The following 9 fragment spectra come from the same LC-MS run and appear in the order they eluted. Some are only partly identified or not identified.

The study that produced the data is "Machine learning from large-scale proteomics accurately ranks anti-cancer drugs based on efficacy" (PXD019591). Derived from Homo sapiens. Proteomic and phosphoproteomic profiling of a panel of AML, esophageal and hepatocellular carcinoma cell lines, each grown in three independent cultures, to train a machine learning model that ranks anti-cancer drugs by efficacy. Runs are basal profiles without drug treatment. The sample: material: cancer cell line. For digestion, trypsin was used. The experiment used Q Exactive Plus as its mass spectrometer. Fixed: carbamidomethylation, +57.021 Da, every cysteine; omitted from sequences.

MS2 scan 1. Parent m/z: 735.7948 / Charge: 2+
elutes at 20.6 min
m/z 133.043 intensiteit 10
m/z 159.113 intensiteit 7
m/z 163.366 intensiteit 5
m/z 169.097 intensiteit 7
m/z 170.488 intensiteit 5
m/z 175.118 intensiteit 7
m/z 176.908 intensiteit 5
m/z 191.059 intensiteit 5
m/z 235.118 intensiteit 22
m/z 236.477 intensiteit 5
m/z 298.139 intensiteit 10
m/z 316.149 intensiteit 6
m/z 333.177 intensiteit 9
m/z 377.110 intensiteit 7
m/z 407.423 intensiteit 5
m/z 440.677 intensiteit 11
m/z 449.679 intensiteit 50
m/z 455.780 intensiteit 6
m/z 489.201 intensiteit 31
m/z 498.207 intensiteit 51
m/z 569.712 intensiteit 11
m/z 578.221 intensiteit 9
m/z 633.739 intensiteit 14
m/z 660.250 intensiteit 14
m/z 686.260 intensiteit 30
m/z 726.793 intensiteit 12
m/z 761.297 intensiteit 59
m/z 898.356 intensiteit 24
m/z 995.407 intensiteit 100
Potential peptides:
#1 VSECPHTY(ph)QNR	confident
Matched peaks: imm(C(cam)) 133.043 | a_2+ 159.113 | b_2-H2O+ 169.097 | y_1+ 175.118 | int PH 235.118 | b_3-H2O+ 298.139 | b_3+ 316.149 | int SEC 377.110 | y_6-H2O++ 440.677 | y_6++ 449.679 | y_7-H2O++ 489.201 | y_7++ 498.207 | y_8-NH3++ 569.712 | y_8++ 578.221 | y_9-H2O++ 633.739 | y_4+ 660.250 | y_10++ 686.260 | precursor-H2O++ 726.793 | y_5+ 761.297 | y_6+ 898.356 | y_7+ 995.407

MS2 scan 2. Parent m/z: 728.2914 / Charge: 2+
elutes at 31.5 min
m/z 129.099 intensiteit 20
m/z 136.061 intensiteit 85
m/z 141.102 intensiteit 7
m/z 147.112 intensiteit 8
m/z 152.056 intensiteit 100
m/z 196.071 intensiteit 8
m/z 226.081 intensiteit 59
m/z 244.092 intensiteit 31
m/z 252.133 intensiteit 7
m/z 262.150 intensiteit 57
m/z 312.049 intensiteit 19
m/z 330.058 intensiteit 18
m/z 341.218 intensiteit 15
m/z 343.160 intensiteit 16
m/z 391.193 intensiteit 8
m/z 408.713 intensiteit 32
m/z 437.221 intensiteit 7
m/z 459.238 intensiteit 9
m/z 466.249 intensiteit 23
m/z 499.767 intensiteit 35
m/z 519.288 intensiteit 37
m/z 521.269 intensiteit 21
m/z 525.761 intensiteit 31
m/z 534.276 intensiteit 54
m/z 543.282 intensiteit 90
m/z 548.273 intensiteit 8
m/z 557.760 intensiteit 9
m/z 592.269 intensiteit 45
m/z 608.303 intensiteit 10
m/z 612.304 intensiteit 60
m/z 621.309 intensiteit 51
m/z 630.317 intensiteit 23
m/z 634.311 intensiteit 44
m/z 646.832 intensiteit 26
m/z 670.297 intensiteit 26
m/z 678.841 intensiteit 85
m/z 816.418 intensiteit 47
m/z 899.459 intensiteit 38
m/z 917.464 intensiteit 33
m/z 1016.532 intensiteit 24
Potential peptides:
#1 SSS(ph)VTS(ph)IDKESR	probable
Matched peaks: b_3-H3PO4+ 244.092 | y_2+ 262.150 | b_4-H3PO4+ 343.160 | y_3+ 391.193 | y_7-H3PO4++ 408.713 | y_8-H3PO4++ 459.238 | y_4+ 519.288 | y_9++ 557.760 | y_10-H3PO4++ 592.269 | y_5+ 634.311 | y_7-H3PO4+ 816.418 | y_8-H3PO4+ 917.464 | y_9-H3PO4+ 1016.532

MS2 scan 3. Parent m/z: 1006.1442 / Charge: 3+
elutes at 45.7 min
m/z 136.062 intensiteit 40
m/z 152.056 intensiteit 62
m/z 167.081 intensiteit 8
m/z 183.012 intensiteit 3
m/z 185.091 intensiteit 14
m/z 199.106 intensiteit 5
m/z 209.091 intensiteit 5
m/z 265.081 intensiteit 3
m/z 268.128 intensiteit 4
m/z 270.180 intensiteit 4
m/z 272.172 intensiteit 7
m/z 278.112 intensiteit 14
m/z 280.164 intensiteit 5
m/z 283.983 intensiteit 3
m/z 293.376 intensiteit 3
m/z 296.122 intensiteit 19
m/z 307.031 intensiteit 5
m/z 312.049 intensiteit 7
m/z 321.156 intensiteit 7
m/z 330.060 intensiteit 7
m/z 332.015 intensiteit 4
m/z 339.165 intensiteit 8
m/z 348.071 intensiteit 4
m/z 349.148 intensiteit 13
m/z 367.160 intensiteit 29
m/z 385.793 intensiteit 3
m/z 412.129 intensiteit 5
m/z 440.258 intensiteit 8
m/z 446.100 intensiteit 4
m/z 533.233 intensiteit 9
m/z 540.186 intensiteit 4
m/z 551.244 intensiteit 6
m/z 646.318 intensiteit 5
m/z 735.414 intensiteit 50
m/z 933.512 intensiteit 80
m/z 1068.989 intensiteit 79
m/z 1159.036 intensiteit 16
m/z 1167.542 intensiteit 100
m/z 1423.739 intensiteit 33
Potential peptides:
#1 EPSAPSIPTPAYQSS(ph)PAGGHAPTPPTPAPR	unlikely
#2 EPSAPSIPTPAY(ph)QSSPAGGHAPTPPTPAPR	unlikely
#3 EPSAPSIPTPAYQS(ph)SPAGGHAPTPPTPAPR	unlikely
Matched peaks, taking the likeliest candidate: int PS-H2O 167.081 | int PS 185.091 | a_2+ 199.106 | b_2-H2O+ 209.091 | y_2+ 272.172 | b_3-H2O+ 296.122 | b_4-H2O+ 367.160 | y_4+ 440.258 | b_6-H2O+ 551.244 | y_7+ 735.414 | y_9+ 933.512 | y_21++ 1068.989 | y_23-H2O++ 1159.036 | y_15+ 1423.739

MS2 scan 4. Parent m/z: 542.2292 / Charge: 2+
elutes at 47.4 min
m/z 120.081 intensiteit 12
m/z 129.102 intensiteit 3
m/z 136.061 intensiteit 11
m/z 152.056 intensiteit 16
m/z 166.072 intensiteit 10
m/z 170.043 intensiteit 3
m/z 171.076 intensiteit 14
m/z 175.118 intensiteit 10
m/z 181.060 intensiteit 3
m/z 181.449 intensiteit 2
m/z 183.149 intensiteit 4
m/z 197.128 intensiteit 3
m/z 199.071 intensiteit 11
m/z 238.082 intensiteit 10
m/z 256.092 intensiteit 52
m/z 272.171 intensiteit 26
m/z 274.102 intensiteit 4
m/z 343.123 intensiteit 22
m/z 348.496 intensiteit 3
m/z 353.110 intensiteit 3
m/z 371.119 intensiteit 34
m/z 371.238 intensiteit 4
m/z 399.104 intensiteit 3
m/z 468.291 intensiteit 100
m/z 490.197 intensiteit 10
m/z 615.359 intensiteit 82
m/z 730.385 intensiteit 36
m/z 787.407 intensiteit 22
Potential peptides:
#1 S(ph)EGDFPVPR	confident
Matched peaks: imm(F) 120.081 | y_1+ 175.118 | int PV 197.128 | b_2-H3PO4+ 199.071 | b_3-H3PO4+ 256.092 | y_2+ 272.171 | b_4-H3PO4+ 371.119 | y_3+ 371.238 | y_4+ 468.291 | y_5+ 615.359 | y_6+ 730.385 | y_7+ 787.407

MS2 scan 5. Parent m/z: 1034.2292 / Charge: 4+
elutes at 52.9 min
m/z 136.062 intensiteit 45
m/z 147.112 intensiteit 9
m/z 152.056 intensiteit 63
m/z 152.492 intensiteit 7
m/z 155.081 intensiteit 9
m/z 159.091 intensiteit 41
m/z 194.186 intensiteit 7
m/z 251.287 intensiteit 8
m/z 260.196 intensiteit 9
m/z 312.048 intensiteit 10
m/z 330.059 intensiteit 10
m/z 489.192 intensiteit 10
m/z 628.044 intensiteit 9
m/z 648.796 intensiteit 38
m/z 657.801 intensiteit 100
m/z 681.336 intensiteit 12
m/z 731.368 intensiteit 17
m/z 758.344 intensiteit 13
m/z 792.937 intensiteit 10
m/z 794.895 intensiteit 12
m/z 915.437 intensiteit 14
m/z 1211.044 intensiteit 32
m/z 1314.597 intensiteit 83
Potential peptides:
#1 QATADRDPAGLQHVQPAGQDFSASGWQPGTEY(ph)DNVVLK	possible
#2 QATADRDPAGLQHVQPAGQDFSASGWQPGT(ph)EYDNVVLK	unlikely
Matched peaks, taking the likeliest candidate: y_1+ 147.112 | int PG 155.081 | imm(W) 159.091 | y_2+ 260.196 | y_11-H2O++ 648.796 | y_11++ 657.801 | b_13++ 681.336 | b_7+ 758.344 | b_15++ 794.895 | y_11+ 1314.597

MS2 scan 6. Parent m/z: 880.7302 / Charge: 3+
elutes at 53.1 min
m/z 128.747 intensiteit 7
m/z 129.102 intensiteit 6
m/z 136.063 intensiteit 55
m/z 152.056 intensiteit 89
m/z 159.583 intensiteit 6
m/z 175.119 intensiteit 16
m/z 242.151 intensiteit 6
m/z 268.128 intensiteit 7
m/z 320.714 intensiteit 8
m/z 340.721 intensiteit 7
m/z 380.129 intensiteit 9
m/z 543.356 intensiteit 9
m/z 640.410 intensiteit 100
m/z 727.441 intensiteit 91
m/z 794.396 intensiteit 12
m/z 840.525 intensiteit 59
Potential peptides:
#1 FRS(ph)PSDEGPGSMGDDGQLSPGVLVR	possible
#2 FRSPS(ph)DEGPGSMGDDGQLSPGVLVR	unlikely
#3 FRSPSDEGPGS(ph)MGDDGQLSPGVLVR	unlikely
Matched peaks, taking the likeliest candidate: y_1+ 175.119 | int QL 242.151 | y_6++ 320.714 | y_5+ 543.356 | y_6+ 640.410 | y_7+ 727.441 | y_16++ 794.396 | y_8+ 840.525

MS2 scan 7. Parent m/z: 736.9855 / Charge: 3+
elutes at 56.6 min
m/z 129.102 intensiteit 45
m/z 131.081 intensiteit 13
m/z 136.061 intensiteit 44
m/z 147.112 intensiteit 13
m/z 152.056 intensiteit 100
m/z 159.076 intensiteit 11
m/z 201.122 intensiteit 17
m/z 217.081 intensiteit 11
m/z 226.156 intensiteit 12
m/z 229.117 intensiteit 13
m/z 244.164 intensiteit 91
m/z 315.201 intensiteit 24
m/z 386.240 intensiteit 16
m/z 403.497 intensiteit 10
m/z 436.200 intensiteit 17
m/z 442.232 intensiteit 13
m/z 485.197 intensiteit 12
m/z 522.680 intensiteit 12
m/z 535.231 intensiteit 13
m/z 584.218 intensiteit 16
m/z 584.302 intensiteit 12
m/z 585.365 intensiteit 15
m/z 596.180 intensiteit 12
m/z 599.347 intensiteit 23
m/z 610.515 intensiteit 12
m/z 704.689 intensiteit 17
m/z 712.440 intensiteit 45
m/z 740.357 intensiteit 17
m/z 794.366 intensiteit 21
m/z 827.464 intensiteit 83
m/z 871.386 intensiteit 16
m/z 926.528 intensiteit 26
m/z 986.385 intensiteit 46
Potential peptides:
#1 TGTCRIS(ph)MS(ph)EVDLNVAAPK	possible
#2 TGT(ph)CRIS(ph)MSEVDLNVAAPK	unlikely
#3 TGT(ph)CRISMS(ph)EVDLNVAAPK	unlikely
Matched peaks, taking the likeliest candidate: y_1-H2O+ 129.102 | a_2+ 131.081 | y_1+ 147.112 | b_2+ 159.076 | int EV-CO 201.122 | y_2-H2O+ 226.156 | int EV 229.117 | y_2+ 244.164 | y_3+ 315.201 | y_4+ 386.240 | int VDLN 442.232 | y_6+ 599.347 | y_7+ 712.440 | y_8+ 827.464 | y_9+ 926.528

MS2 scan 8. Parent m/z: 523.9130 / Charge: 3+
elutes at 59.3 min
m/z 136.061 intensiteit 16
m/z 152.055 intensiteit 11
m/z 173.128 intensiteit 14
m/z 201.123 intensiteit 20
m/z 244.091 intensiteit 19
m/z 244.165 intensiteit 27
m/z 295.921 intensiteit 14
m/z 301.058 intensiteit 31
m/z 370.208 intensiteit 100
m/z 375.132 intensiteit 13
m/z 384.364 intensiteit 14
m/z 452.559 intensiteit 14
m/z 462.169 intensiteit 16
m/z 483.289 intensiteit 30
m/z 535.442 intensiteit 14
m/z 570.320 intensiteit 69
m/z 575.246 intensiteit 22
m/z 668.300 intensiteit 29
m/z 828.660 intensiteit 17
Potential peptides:
#1 ISMQDVDLSLGS(ph)PK	probable
Matched peaks: a_2+ 173.128 | b_2+ 201.123 | int QD 244.091 | y_2+ 244.165 | y_4-H3PO4+ 370.208 | int MQD 375.132 | int SMQD 462.169 | y_5-H3PO4+ 483.289 | y_6-H3PO4+ 570.320 | b_5+ 575.246 | y_6+ 668.300

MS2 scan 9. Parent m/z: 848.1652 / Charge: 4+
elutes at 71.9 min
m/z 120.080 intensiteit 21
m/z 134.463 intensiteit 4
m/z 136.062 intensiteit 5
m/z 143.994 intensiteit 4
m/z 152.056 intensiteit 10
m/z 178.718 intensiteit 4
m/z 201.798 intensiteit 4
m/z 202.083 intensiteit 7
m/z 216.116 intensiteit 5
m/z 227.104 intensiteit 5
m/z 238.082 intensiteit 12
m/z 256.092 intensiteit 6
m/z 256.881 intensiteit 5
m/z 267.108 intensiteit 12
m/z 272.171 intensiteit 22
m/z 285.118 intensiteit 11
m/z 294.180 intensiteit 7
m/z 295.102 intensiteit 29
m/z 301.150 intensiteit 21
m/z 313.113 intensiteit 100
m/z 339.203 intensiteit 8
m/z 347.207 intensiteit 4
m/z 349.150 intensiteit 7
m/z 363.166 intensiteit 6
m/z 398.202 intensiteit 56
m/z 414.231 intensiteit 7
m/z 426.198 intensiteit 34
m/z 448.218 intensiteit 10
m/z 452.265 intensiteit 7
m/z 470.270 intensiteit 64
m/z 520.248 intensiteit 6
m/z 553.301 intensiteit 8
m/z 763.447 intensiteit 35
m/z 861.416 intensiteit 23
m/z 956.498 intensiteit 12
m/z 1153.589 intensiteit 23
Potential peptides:
#1 (pyro)-QGSGLFSNVLISGHGPGAHPQLPLT(ph)PLT(ph)PTPR	probable
Matched peaks: imm(F) 120.080 | int SN 202.083 | b_3-H2O+ 238.082 | b_3+ 256.092 | y_2+ 272.171 | a_4+ 285.118 | b_4-H2O+ 295.102 | int SNV 301.150 | b_4+ 313.113 | int PQL 339.203 | int FSN 349.150 | a_5+ 398.202 | int SNVL 414.231 | b_5+ 426.198 | int FSNV 448.218 | y_4-H2O+ 452.265 | y_4+ 470.270 | y_7-H3PO4+ 763.447 | y_7+ 861.416 | y_18-H3PO4++ 956.498 | y_22-H3PO4++ 1153.589